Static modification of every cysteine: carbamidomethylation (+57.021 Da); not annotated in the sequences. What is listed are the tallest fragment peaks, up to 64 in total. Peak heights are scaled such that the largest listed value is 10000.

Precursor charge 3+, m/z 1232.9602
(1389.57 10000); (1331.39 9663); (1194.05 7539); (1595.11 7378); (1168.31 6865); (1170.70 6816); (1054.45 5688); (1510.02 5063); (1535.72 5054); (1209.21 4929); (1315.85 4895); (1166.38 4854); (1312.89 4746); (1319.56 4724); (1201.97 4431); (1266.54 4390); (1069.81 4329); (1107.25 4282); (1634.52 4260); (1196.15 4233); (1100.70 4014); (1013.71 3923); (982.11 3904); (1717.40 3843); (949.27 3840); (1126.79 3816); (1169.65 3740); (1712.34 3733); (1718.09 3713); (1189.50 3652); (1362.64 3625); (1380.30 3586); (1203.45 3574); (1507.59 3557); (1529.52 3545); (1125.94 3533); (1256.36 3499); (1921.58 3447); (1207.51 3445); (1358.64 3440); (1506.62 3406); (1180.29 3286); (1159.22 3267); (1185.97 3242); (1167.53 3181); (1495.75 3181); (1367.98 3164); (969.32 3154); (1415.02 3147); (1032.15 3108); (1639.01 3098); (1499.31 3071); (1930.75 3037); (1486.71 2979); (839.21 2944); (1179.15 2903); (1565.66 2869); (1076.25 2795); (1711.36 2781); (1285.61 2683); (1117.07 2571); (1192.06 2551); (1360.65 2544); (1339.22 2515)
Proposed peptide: no reliable match

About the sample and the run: The digest was prepared with trypsin. MS2 fragmentation method: CID. Fragment m/z values are accurate only to about 0.5.